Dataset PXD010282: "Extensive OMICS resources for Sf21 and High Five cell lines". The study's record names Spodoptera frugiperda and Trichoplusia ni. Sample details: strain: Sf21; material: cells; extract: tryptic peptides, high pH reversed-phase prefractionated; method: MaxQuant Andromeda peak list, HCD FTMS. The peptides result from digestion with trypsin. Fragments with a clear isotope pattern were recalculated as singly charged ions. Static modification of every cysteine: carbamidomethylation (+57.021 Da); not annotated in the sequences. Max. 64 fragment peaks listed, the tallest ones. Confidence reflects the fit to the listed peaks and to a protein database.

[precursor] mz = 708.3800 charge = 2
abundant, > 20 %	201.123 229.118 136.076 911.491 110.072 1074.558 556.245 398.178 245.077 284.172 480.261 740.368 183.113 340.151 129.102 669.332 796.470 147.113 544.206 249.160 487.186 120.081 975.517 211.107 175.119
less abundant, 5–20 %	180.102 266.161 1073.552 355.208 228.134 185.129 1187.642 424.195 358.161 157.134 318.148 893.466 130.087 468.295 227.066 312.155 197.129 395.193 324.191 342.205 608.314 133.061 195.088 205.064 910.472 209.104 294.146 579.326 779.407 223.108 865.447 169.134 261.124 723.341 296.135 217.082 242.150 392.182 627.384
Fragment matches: 147.113: y_1; 284.172: y_2; 355.208: y_3; 468.295: y_4; 796.470: y_7; 911.491: y_8; 1074.558: y_9; 1187.642: y_10; 229.118: b_2; 342.205: b_3; 129.102: y_1-H2O; 130.087: y_1-NH3; 266.161: y_2-H2O; 579.326: y_5-NH3; 211.107: b_2-H2O; 324.191: b_3-H2O; 201.123: a_2; 157.134: internal-LA-CO; 185.129: internal-LA; 209.104: internal-AH; 242.150: internal-LQ; 392.182: internal-LYD; 110.072: immonium H; 136.076: immonium Y
Suggested sequence: EVLYDSLQLAHK, probability 0.99
Mods: none
Molecular formula: C64H102N16O20
Calculated mass: 1414.7456 Da
Mass error: -0.1 ppm
Cleavages seen: 8 of 11
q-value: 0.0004
Precursor neutral mass: 1414.745 Da
Stretches of unproven order: E1-V2, S6-Q8